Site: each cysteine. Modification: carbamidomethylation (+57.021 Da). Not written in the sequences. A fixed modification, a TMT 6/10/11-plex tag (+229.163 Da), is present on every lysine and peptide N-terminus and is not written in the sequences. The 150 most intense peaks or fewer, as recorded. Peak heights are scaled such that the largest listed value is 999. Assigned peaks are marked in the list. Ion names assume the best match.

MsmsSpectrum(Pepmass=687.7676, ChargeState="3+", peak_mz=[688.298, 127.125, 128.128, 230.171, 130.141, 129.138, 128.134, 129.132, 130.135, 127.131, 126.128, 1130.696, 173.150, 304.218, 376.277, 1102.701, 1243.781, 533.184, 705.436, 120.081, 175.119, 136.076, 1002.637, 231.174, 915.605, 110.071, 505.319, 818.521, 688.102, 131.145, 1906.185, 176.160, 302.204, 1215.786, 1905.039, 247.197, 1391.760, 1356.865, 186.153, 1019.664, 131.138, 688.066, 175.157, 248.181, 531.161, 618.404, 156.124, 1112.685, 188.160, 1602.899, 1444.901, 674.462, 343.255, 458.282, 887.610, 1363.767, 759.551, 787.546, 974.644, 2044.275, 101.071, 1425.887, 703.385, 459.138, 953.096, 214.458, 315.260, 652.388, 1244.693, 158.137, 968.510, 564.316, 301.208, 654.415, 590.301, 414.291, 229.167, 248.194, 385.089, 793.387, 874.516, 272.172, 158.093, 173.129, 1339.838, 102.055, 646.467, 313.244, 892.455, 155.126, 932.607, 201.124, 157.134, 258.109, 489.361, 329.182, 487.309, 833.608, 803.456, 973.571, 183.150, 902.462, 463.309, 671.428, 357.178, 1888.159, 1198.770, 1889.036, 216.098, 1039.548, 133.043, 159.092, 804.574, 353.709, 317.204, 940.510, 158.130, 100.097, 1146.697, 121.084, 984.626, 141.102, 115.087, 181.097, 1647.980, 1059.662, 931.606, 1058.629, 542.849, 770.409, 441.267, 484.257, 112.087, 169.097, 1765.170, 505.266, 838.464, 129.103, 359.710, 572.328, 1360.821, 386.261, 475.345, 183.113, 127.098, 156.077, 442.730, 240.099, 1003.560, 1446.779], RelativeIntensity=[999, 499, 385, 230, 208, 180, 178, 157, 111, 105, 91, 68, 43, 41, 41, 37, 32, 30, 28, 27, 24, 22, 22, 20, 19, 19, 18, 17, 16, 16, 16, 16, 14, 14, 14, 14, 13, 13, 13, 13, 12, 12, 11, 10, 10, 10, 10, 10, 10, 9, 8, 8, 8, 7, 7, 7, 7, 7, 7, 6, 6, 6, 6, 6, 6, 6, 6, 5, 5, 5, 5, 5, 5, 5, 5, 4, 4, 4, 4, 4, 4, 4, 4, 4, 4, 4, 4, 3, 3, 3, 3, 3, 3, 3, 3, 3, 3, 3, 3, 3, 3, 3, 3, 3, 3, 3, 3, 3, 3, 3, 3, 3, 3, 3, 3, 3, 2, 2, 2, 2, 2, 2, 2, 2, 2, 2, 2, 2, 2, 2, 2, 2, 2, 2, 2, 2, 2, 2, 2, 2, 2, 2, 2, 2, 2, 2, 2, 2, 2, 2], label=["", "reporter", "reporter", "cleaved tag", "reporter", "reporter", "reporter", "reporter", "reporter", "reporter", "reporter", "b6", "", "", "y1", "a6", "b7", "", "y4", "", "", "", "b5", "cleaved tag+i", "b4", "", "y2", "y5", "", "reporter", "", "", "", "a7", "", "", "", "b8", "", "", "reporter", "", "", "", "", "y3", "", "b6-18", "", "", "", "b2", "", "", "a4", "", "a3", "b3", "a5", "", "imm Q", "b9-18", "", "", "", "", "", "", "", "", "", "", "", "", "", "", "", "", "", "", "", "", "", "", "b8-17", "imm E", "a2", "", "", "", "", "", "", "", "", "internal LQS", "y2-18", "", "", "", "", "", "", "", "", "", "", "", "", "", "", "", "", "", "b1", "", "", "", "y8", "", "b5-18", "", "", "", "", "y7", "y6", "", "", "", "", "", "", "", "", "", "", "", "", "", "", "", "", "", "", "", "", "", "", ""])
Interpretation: SKLQSQLLSLEK
How sure: secure
Explained intensity: 61%
Species: Homo sapiens
Precursor neutral mass: 2060.281 Da
Residues whose order the peaks leave open: none

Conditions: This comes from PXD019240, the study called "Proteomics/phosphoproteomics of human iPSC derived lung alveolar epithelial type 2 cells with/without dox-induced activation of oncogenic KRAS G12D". Biological source: Homo sapiens. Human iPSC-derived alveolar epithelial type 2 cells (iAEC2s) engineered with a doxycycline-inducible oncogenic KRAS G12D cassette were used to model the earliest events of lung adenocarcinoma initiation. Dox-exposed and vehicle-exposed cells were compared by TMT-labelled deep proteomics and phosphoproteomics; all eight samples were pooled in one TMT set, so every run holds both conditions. Experimental condition: strain: iPSC line with NKX2-1 GFP and SFTPC tdTomato reporters; material: iPSC-derived alveolar epithelial type 2 cells; genotype: doxycycline-inducible KRAS G12D in AAVS1; extract: whole proteome; tmt mix: doxycycline vs vehicle. Proteins were digested with trypsin. The data come from Q Exactive HF-X. The software merged each recognised isotope cluster into one peak at charge 1.